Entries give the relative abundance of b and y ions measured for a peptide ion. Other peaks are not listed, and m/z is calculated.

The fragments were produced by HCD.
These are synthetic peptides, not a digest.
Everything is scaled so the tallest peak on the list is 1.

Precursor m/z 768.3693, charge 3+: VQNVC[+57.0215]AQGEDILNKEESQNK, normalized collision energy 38
[147.113,0.16] <y1>; [228.134,1.00] <b2>; [261.156,0.27] <y2>; [342.177,0.54] <b3>; [441.246,0.04] <b4>; [476.246,0.30] <y4>; [605.289,0.24] <y5>; [734.332,0.28] <y6>
[752.368,0.06] <y13++>; [851.916,0.04] <y15++>; [862.427,0.17] <y7>; [931.931,0.04] <y16++>; [976.469,0.33] <y8>; [1089.553,0.24] <y9>; [1202.638,0.10] <y10>; [1317.664,0.12] <y11>
[1503.729,0.10] <y13>

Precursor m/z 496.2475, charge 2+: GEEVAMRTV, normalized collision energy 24
[118.086,0.08] <y1>; [187.071,0.72] <b2>; [219.134,0.08] <y2>; [289.160,0.06] <y5++>; [316.114,0.60] <b3>; [338.694,0.01] <y6++>; [375.235,0.17] <y3>; [403.215,0.08] <y7++>
[415.182,0.15] <b4>; [437.708,0.03] <b8++>; [486.219,0.07] <b5>; [506.276,0.37] <y4>; [577.313,1.00] <y5>; [617.260,0.02] <b6>; [676.381,0.55] <y6>; [773.361,0.08] <b7>
[805.424,0.43] <y7>; [874.409,0.06] <b8>

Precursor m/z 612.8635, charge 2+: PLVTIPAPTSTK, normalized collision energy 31
[211.144,0.53] <b2>; [310.213,0.19] <b3>; [335.193,0.02] <y3>; [351.195,0.01] <y7++>; [411.260,0.18] <b4>; [524.344,0.03] <b5>; [533.293,0.29] <y5>; [604.330,0.05] <y6>
[701.383,1.00] <y7>; [814.467,0.12] <y8>; [915.515,0.28] <y9>; [1014.583,0.28] <y10>; [1127.667,0.04] <y11>

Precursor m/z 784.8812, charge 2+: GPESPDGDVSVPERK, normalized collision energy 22
[155.081,0.04] <b2>; [303.214,0.17] <y2>; [371.156,0.21] <b4>; [529.309,1.00] <y4>; [583.236,0.33] <b6>; [599.807,0.32] <y11++>; [643.323,0.55] <y12++>; [707.844,0.26] <y13++>
[711.828,0.08] <b14++>; [715.410,0.15] <y6>; [755.284,0.25] <b8>; [814.478,0.36] <y7>; [854.353,0.07] <b9>; [986.527,0.32] <y9>; [1040.453,0.61] <b11>; [1198.606,0.52] <y11>
[1266.548,0.07] <b13>; [1285.638,0.15] <y12>

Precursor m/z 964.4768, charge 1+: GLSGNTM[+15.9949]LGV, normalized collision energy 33
[171.113,0.52] <b2>; [175.108,0.10] <y2>; [258.145,0.42] <b3>; [288.192,0.47] <y3>; [315.166,0.20] <b4>; [429.209,0.43] <b5>; [435.227,1.00] <y4>; [530.257,0.93] <b6>
[536.275,0.40] <y5>; [677.292,0.92] <b7>; [707.339,0.18] <y7>; [790.376,0.32] <b8>

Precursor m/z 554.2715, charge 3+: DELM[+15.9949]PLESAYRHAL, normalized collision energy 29
[132.102,0.04] <y1>; [203.139,0.02] <y2>; [245.077,0.34] <b2>; [358.161,0.16] <b3>; [409.219,0.03] <y7++>; [473.741,0.03] <y8++>; [496.299,0.03] <y4>; [505.196,0.05] <b4>
[530.283,0.05] <y9++>; [578.809,1.00] <y10++>; [652.327,0.31] <y11++>; [659.362,0.05] <y5>; [708.869,0.11] <y12++>; [730.399,0.03] <y6>; [817.432,0.10] <y7>; [946.474,0.10] <y8>
[1059.558,0.03] <y9>; [1156.611,0.07] <y10>

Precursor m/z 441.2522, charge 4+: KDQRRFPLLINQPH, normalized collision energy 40
[156.077,0.80] <y1>; [244.129,0.02] <b2>; [253.130,1.00] <y2>; [310.175,0.02] <b7+++>; [342.699,0.08] <b5++>; [347.870,0.02] <b8+++>; [381.188,0.02] <y3>; [416.233,0.05] <b6++>
[464.274,0.03] <y11+++>; [464.759,0.10] <b7++>; [495.231,0.16] <y4>; [521.301,0.63] <b8++>; [577.843,0.35] <b9++>; [608.315,0.05] <y5>; [634.385,0.03] <b10++>; [691.407,0.03] <b11++>

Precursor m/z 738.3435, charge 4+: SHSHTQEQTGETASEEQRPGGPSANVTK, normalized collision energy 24
[225.098,0.12] <b2>; [248.160,0.06] <y2>; [339.651,0.06] <b6++>; [404.173,0.15] <b7++>; [468.202,0.48] <b8++>; [518.726,0.48] <b9++>; [547.237,0.21] <b10++>; [576.955,0.06] <y17+++>
[606.328,0.09] <y12++>; [611.758,0.58] <b11++>; [662.282,0.24] <b12++>; [670.849,0.21] <y13++>; [672.659,0.09] <y20+++>; [678.295,0.09] <b6>; [697.800,0.15] <b13++>; [735.371,0.33] <y14++>
[741.316,0.09] <b14++>; [778.887,1.00] <y15++>; [807.338,0.15] <b7>; [814.405,0.73] <y16++>; [864.929,0.82] <y17++>; [870.359,0.06] <b16++>; [909.425,0.06] <y26+++>; [927.489,0.06] <y10>
[929.451,0.36] <y18++>; [935.397,0.18] <b8>; [957.961,0.79] <y19++>; [1008.485,0.52] <y20++>; [1036.444,0.06] <b9>; [1072.514,0.09] <y21++>; [1093.466,0.06] <b10>; [1222.508,0.09] <b11>

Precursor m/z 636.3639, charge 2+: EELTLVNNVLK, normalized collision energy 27
[147.113,0.11] <y1>; [259.092,0.48] <b2>; [260.197,0.12] <y2>; [359.265,0.02] <y3>; [372.177,0.12] <b3>; [400.255,0.02] <y7++>; [450.779,0.05] <y8++>; [473.224,0.10] <b4>
[473.308,0.07] <y4>; [507.321,0.06] <y9++>; [586.308,0.03] <b5>; [587.351,0.47] <y5>; [685.377,0.02] <b6>; [686.420,1.00] <y6>; [799.504,0.71] <y7>; [900.551,0.80] <y8>
[1013.635,0.36] <y9>; [1142.678,0.01] <y10>

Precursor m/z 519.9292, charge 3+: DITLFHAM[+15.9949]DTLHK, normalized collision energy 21
[229.118,0.18] <b2>; [330.166,0.03] <b3>; [484.735,0.02] <y8++>; [558.269,0.11] <y9++>; [614.811,0.10] <y10++>; [665.335,1.00] <y11++>

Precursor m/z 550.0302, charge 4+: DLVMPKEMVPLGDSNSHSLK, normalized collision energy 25
[147.113,0.03] <y1>; [229.118,0.17] <b2>; [260.197,0.02] <y2>; [328.187,0.09] <b3>; [347.229,0.02] <y3>; [385.532,0.61] <y11+++>; [386.701,0.03] <y7++>; [407.212,0.01] <b7++>
[444.215,0.02] <y8++>; [459.227,0.02] <b4>; [472.725,0.14] <y9++>; [529.267,0.08] <y10++>; [547.947,0.02] <y15+++>; [571.320,0.01] <y5>; [577.794,1.00] <y11++>; [580.298,0.19] <y16+++>
[623.978,0.16] <y17+++>; [627.335,0.02] <b11++>; [657.001,0.25] <y18+++>; [685.363,0.01] <y6>; [757.369,0.01] <y14++>; [772.395,0.03] <y7>; [813.417,0.07] <b7>; [821.417,0.01] <y15++>
[869.943,0.08] <y16++>; [887.422,0.02] <y8>; [944.458,0.36] <b8>; [1043.526,0.10] <b9>; [1057.527,0.03] <y10>; [1154.580,0.02] <y11>